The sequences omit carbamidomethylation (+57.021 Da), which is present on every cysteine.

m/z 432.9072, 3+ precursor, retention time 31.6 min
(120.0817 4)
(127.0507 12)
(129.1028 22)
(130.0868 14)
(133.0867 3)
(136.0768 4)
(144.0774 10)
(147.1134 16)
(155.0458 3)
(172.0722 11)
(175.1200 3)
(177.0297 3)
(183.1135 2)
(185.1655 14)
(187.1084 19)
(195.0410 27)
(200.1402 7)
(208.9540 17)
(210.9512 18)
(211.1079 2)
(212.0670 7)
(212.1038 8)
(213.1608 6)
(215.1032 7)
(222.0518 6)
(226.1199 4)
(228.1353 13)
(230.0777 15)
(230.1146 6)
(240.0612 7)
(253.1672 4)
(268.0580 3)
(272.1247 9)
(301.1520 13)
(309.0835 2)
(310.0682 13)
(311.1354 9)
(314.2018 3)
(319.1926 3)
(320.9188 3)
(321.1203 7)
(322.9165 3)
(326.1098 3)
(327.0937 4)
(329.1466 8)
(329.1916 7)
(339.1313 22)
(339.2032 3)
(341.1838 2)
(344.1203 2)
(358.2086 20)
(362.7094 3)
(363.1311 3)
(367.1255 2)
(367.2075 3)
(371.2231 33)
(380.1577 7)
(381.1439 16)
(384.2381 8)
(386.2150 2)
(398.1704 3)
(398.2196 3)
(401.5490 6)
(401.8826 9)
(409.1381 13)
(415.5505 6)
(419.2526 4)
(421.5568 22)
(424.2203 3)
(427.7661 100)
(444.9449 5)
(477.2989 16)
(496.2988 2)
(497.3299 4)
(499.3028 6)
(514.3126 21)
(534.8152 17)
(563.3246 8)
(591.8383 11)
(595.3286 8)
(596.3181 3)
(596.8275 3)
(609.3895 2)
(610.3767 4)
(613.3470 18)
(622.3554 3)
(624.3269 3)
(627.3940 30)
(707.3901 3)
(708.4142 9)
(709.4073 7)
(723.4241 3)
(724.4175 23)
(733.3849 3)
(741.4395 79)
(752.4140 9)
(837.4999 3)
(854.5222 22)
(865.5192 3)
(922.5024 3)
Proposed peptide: NGGDVINLRPNK
Match confidence: 0.99
Calculated monoisotopic mass: 1295.6946 Da
Matched intensity: 60%
Protein match: Ras-related protein Rab-23 (RAB23, Q9ULC3)
Order not fixed by the main ion series: P10-N11
Marked peaks: y1-H2O = 129.10, y1-NH3 = 130.09, a2 = 144.08, y1 = 147.11, b2-NH3 = 155.05, b2 = 172.07, VI-CO internal = 185.17, DV-CO internal = 187.11, IN-CO internal = 200.14, b3-NH3 = 212.07, PN internal = 212.10, VI internal = 213.16, DV internal = 215.10, IN internal = 228.14, GGD internal = 230.08, GDV internal = 272.12, y5++ = 314.20, b4-H2O = 326.11, b4-NH3 = 327.09, GGDV internal = 329.15, y3-NH3 = 341.18, b4 = 344.12, y3 = 358.21, y6-NH3++ = 362.71, y6++ = 371.22, NLR internal = 384.24, y7-NH3++ = 419.25, y7++ = 427.77, y8++ = 477.30, y4-H2O = 496.30, y4 = 514.31, y9++ = 534.82, y10++ = 563.32, y11++ = 591.84, y5-NH3 = 610.38, y5 = 627.39, y6-NH3 = 724.42, y6 = 741.44, y7-NH3 = 837.50, y7 = 854.52

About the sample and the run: Sample: Homo sapiens. MS/MS fragmentation: HCD.